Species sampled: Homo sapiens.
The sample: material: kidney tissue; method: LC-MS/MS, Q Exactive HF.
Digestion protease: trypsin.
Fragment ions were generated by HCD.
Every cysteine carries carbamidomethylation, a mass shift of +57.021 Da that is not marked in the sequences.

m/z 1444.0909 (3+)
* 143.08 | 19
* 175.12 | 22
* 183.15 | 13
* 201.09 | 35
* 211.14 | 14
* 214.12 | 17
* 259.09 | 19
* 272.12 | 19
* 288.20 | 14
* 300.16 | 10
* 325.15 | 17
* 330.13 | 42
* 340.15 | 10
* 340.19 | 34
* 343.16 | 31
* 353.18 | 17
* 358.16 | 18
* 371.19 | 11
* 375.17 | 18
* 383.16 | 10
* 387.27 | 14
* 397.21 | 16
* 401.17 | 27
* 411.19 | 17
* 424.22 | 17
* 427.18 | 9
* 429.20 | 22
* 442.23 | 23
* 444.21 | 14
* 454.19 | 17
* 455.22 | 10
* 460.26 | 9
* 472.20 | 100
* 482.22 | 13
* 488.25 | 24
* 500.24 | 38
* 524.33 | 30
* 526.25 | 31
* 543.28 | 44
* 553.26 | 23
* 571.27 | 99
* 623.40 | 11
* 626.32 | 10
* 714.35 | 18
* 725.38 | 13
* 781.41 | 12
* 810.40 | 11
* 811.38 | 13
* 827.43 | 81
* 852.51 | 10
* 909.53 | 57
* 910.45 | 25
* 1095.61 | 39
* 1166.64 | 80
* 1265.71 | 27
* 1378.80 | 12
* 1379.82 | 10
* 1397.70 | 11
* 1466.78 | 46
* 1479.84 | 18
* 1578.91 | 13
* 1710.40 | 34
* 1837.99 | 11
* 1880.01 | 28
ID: AAAEEVPIEPYNIPLSQAEVIQEGSDVTLVAWGTQVHVIR via the M+1 peak (prob. 90%)
Modifications: none | Chemical formula: C194H306N50O62 | Protein's organism: Homo sapiens | Order not fixed by the main ion series: P7-I8, P10-I13, P14-E23, G24-D26, T34-Q35
Labelled peaks: 175.12 (y1) | 288.20 (y2) | 387.27 (y3) | 524.33 (y4) | 623.40 (y5) | 852.51 (y7) | 909.53 (y8) | 1095.61 (y9) | 1166.64 (y10) | 1265.71 (y11) | 1378.80 (y12) | 1479.84 (y13) | 1578.91 (y14) | 1837.99 (y17) | 1466.78 (y27++) | 1710.40 (y31++) | 143.08 (b2) | 214.12 (b3) | 343.16 (b4) | 472.20 (b5) | 571.27 (b6) | 781.41 (b8) | 910.45 (b9) | 1397.70 (b13) | 325.15 (b4-H2O) | 454.19 (b5-H2O) | 553.26 (b6-H2O) | 444.21 (a5) | 543.28 (a6) | 183.15 (internal-PI-CO) | 201.09 (internal-AE) | 211.14 (internal-PI) | 259.09 (internal-EE) | 272.12 (internal-AAE) | 300.16 (internal-AEV) | 330.13 (internal-AEE) | 340.15 (internal-EEV-H2O) | 340.19 (internal-PIE) | 353.18 (internal-IQE-H2O) | 358.16 (internal-EEV) | 371.19 (internal-IQE) | 375.17 (internal-PYN) | 401.17 (internal-AAEE) | 429.20 (internal-AEEV) | 488.25 (internal-PYNI) | 626.32 (internal-PLSQAE) | 714.35 (internal-PIEPYN)